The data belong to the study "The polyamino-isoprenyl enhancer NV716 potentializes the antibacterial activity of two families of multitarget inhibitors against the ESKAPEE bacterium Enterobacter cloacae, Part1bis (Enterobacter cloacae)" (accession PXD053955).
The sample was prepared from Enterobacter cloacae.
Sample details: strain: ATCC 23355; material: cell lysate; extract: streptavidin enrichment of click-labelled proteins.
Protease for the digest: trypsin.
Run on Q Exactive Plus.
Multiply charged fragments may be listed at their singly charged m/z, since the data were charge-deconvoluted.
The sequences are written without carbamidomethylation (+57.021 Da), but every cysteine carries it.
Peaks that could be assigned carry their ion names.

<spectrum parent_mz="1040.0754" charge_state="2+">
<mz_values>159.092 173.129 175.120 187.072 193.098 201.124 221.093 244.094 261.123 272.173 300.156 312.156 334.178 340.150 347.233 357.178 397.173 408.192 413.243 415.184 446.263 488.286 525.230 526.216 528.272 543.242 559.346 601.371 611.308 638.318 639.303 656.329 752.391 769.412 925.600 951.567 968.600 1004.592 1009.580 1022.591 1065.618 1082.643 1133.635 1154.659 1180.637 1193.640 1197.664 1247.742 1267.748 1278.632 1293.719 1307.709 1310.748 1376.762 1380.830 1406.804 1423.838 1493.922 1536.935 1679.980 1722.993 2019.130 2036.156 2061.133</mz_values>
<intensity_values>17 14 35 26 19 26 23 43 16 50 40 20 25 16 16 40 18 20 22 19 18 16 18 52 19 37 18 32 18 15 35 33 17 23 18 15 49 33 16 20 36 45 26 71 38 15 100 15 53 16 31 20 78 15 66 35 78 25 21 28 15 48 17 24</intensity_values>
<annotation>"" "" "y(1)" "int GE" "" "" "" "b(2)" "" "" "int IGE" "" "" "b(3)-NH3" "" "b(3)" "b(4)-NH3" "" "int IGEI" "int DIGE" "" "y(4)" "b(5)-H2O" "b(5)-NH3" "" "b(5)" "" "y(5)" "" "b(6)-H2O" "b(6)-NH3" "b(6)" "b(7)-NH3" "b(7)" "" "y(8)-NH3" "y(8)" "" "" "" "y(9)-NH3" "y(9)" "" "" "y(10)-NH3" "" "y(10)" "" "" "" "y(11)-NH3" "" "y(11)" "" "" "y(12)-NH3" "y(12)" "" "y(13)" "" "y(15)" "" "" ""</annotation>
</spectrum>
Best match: QDIGEILIDNPK(carb)VLELAR (prob. 90%)
Molecular formula: C91H155N25O30
Precursor error: -0.4 ppm
Share of listed intensity explained: 56%
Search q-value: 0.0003
Order not fixed by the main ion series: Q1-D2, G4-E5, P11-V13, E15-A17